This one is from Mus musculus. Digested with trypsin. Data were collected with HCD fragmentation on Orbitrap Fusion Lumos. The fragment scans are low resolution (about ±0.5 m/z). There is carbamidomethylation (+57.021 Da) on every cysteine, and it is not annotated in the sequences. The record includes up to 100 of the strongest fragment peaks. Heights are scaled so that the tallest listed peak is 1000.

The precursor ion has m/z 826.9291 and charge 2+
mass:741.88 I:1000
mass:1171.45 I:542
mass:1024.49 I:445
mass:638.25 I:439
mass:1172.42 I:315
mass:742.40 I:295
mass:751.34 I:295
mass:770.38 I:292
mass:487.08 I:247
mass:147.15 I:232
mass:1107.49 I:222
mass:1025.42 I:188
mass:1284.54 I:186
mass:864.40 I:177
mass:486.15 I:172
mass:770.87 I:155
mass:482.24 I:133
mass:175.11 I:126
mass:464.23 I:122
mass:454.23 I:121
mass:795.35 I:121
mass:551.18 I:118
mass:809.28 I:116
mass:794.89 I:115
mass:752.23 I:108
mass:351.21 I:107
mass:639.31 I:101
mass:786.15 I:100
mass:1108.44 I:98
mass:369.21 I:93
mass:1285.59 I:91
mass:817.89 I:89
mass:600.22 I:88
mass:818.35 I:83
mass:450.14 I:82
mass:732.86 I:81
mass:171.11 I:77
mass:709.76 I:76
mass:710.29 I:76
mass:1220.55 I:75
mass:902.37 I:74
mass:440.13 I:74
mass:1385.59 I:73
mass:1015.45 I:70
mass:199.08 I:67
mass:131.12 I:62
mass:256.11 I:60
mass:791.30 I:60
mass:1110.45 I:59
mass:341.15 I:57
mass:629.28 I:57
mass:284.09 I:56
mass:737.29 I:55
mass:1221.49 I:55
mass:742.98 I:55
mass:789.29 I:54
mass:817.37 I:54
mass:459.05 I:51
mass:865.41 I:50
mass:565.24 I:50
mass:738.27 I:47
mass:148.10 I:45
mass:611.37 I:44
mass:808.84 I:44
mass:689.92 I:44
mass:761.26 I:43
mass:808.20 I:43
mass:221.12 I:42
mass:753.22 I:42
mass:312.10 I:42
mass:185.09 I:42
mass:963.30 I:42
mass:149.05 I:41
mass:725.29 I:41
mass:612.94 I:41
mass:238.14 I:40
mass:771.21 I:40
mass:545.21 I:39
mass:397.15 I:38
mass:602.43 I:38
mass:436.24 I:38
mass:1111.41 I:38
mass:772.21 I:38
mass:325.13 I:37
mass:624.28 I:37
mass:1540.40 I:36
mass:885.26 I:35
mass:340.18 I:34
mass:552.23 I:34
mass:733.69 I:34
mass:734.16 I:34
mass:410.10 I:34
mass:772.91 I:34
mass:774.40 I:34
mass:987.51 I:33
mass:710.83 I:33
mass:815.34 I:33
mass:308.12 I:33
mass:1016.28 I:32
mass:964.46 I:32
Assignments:
mz,ion
171.11,b2
175.11,y1
341.15,a4
351.21,b4-H2O
369.21,b4
450.14,y3
454.23,a5
464.23,b5-H2O
482.24,b5
551.18,y4
552.23,y4 M+1
611.37,b6-H2O
629.28,b6
638.25,y5
639.31,y5 M+1
732.86,y12-H2O++
741.88,y12++
751.34,y6
752.23,y6 M+1
770.38,y13++
789.29,b7
817.89,precursor-H2O++
864.40,y7
865.41,y7 M+1
902.37,b8
987.51,a9
1015.45,b9
1016.28,b9 M+1
1024.49,y8
1025.42,y8 M+1
1171.45,y9
1172.42,y9 M+1
1284.54,y10
1285.59,y10 M+1
1385.59,y11
Shortlist: {"LGPTLM[Oxidation]CLLSTQFR": "99%"}
Modifications: oxidation on M6 | Calculated mass: 1651.8426 Da | Precursor mass error: +0.6 ppm | Cleavages seen: 12 of 13 | Source protein: Peroxidasin homolog (Pxdn, Q3UQ28) | Position in protein: 1225-1238 | Stretches of unproven order: Q12-F13